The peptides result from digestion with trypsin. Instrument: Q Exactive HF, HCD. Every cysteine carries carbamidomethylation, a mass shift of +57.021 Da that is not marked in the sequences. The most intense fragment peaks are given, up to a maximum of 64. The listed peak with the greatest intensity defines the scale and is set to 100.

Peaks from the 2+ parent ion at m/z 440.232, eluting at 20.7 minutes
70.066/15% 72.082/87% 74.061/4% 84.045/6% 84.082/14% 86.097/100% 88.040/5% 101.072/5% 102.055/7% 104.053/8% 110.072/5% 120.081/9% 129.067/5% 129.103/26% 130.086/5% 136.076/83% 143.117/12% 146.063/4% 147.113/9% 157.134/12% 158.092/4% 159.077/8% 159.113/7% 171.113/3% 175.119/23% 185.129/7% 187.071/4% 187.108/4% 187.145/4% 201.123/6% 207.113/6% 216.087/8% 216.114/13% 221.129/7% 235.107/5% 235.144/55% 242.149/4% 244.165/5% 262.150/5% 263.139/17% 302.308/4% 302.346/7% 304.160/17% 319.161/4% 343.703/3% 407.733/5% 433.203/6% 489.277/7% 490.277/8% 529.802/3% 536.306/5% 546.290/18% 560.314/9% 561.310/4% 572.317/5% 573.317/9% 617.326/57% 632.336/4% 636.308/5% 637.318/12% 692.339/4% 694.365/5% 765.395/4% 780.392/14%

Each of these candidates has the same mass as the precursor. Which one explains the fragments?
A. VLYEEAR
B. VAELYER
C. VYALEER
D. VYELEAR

Answer: C (VYALEER). Count of matched b and y ions: 2 for A, 4 for B, 7 for C and 4 for D.

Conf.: 0.99
Assignments:
175.119,y1
304.160,y2
433.203,y3
546.290,y4
617.326,y5
780.392,y6
263.139,b2
158.092,y1-NH3
235.144,a2
157.134,int AL-CO
185.129,int AL
207.113,int YA-CO
235.107,int YA
72.082,imm V
84.045,imm E-H2O
86.097,imm L/I
102.055,imm E
136.076,imm Y